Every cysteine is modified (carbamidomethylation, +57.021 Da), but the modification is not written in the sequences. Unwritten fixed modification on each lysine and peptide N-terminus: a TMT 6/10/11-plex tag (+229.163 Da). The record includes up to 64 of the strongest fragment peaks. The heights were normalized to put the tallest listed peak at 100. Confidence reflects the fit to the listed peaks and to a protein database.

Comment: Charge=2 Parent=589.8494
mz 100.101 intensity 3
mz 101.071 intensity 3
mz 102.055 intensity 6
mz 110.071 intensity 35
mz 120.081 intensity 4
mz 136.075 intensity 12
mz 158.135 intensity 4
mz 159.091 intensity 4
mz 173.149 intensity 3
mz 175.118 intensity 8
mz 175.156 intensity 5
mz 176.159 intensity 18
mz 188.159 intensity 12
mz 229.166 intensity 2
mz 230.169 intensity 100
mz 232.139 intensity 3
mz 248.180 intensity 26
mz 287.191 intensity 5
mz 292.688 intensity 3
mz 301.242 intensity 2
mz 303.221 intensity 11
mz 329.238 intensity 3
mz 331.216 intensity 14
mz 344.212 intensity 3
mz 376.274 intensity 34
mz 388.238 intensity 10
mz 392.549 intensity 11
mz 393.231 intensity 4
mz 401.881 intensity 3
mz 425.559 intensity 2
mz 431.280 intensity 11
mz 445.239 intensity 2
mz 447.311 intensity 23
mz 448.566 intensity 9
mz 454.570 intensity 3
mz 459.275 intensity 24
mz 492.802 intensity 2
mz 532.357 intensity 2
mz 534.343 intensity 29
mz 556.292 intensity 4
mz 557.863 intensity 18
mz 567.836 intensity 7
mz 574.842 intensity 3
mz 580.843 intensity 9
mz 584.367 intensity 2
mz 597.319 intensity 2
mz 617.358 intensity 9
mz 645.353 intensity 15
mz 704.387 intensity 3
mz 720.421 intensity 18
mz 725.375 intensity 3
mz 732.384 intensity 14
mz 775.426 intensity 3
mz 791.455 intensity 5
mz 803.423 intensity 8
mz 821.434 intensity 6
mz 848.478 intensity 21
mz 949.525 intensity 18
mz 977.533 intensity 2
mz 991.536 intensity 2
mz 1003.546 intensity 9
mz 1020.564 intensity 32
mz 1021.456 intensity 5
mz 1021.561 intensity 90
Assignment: TGAWSAK
Match probability: 99%
Other possibilities: -
Modified residues: only the fixed ones
Mass error: -1.6 ppm
Share of listed intensity explained: 48%
Order taken from the database: none
Fragment matches: 376.274 = y1; 447.311 = y2; 534.343 = y3; 720.421 = y4; 791.455 = y5; 848.478 = y6; 331.216 = b1; 388.238 = b2; 459.275 = b3; 645.353 = b4; 732.384 = b5; 803.423 = b6; 303.221 = a1; 431.280 = a3; 617.358 = a4; 704.387 = a5; 775.426 = a6; 580.843 = p-H2O++; 159.091 = imm. W; 230.169 = tag ion

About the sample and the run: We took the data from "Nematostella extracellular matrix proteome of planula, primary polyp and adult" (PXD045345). The sample was sourced from Nematostella vectensis. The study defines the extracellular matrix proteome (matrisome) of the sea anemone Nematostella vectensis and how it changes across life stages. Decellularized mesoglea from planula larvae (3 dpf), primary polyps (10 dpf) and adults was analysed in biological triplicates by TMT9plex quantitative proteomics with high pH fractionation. Sample details: material: decellularized mesoglea (extracellular matrix). Proteins were cut into peptides with trypsin. Note that the instrument was Q Exactive.